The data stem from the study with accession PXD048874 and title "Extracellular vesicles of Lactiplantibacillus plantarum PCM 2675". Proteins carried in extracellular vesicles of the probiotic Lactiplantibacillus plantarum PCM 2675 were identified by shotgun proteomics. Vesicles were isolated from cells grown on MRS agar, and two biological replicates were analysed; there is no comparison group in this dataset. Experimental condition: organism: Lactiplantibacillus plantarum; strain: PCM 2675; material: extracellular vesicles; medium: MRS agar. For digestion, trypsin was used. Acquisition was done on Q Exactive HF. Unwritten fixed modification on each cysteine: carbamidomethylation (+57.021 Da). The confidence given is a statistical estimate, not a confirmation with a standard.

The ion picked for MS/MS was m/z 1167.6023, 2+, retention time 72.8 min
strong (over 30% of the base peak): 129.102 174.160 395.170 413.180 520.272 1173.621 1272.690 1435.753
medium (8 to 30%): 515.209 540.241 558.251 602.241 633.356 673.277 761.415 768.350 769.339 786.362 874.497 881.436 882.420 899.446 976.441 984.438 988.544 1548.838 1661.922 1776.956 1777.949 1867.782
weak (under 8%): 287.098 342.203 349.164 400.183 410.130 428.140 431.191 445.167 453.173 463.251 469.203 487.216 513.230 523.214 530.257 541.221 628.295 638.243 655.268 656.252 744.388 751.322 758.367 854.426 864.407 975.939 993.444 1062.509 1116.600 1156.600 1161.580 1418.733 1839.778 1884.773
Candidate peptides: {"ASDGNIDLIYVGQNLQIGGSATK": 0.99}
PTMs: none
Molecular formula: C100H164N28O36
Monoisotopic mass: 2333.1863 Da
Backbone bonds with an ion: 14 of 22
Precursor neutral mass: 2333.190 Da
Order not fixed by the main ion series: A1-N5, G19-K23
Ions assigned:
| m/z | ion |
|---|---|
| 129.102 | y1-H2O |
| 287.098 | DGN internal |
| 342.203 | IDL internal |
| 400.183 | DGNI internal |
| 428.140 | b5-NH3 |
| 445.167 | b5 |
| 463.251 | y5 |
| 520.272 | y6 |
| 530.257 | a6 |
| 540.241 | b6-H2O |
| 541.221 | b6-NH3 |
| 558.251 | b6 |
| 633.356 | y7 |
| 655.268 | b7-H2O |
| 656.252 | b7-NH3 |
| 673.277 | b7 |
| 744.388 | y8-NH3 |
| 758.367 | a8 |
| 761.415 | y8 |
| 768.350 | b8-H2O |
| 769.339 | b8-NH3 |
| 786.362 | b8 |
| 874.497 | y9 |
| 881.436 | b9-H2O |
| 882.420 | b9-NH3 |
| 899.446 | b9 |
| 988.544 | y10 |
| 1062.509 | b10 |
| 1116.600 | y11 |
| 1156.600 | y12-NH3 |
| 1161.580 | b11 |
| 1173.621 | y12 |
| 1272.690 | y13 |
| 1418.733 | y14-NH3 |
| 1435.753 | y14 |
| 1548.838 | y15 |
| 1661.922 | y16 |
| 1776.956 | y17 |
| 1777.949 | y17 iso1 |